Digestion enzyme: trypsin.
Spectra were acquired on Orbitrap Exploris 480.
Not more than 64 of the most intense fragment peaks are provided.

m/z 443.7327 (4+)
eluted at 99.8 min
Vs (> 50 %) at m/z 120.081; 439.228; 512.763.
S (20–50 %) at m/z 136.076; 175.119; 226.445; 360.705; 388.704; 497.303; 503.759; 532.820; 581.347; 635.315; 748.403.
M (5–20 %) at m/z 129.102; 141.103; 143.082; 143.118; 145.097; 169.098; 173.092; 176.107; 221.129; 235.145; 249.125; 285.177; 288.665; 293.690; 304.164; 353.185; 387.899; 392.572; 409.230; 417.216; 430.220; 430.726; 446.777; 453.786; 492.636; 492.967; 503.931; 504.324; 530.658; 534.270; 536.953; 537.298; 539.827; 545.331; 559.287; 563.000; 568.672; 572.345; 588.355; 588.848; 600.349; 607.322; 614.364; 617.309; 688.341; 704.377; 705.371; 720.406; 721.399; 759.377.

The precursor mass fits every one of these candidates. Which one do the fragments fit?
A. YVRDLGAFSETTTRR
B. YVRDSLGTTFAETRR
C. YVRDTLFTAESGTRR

Choice C (YVRDTLFTAESGTRR).

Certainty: firm
Ion assignments: 120.08 (Imm-F) | 439.23 (y8++) | 512.76 (y9++) | 388.70 (y7++) | 635.32 (b5) | 136.08 (Imm-Y) | 175.12 (y1) | 748.40 (b6) | 503.76 (y9-H2O++) | 288.67 (y5++) | 607.32 (a5) | 720.41 (a6) | 173.09 (internal TA) | 353.19 (y6++) | 145.10 (internal TA-CO) | 617.31 (b5-H2O) | 536.95 (y14+++) | 235.15 (a2) | 534.27 (b4) | 759.38 (y7-NH3) | 688.34 (y6-NH3) | 221.13 (internal FT-CO) | 249.13 (internal FT) | 705.37 (y6) | 503.93 (y13+++) | 430.73 (y8-H2O++ 13C) | 430.22 (y8-H2O++)